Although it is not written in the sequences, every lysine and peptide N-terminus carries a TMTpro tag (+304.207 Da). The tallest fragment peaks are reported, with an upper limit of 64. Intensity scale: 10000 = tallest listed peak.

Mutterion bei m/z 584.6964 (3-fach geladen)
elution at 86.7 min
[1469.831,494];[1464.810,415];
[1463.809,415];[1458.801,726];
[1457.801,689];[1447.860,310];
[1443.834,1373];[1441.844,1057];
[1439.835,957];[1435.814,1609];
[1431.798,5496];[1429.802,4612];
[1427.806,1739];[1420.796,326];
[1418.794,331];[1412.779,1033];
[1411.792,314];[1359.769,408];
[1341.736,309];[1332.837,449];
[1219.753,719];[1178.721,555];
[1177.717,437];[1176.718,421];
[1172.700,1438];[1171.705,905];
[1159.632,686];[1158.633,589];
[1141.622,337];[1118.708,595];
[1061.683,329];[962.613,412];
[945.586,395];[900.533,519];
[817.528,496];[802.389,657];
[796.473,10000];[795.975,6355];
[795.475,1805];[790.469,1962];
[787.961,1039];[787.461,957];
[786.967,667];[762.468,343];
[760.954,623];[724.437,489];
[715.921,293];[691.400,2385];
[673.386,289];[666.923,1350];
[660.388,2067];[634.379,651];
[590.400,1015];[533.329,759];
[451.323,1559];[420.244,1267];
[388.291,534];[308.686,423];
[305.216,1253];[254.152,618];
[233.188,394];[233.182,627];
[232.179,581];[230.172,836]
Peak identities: y_1 (451.32), y_5 (962.61), y_6 (1061.68), y_7 (1118.71), y_8 (1219.75), y_9 (1332.84), y_9++ (666.92), b_1 (420.24), b_2 (533.33), b_3 (634.38), b_4 (691.40), b_5 (790.47), y_2-NH3 (590.40), y_4-NH3 (817.53), y_5-NH3 (945.59), b_4-H2O (673.39), a_5 (762.47), tag ion (305.22)
Best candidate: DLTGVQNLRK
Probability: 99%
Modifications: only the fixed ones
Chemical formula: C64[13C]14H136N18[15N]4O22
Theoretical neutral mass: 1751.0551 Da
Precursor error: +7.0 ppm
Intensity explained: 22%
Bonds covered: 6 of 9
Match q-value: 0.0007
From protein: Spectrin alpha chain, non-erythrocytic 1 (Sptan1, P16546)
Protein positions: 1795-1804
Species: Mus musculus
Measured neutral mass: 1751.067 Da

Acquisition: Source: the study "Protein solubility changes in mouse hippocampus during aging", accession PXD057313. The specimen is from Mus musculus. Recorded for this sample: run type: fraction series; material: hippocampus; fraction: 8. The peptides result from digestion with trypsin. Fragmentation by HCD; spectra measured on Orbitrap Exploris 480.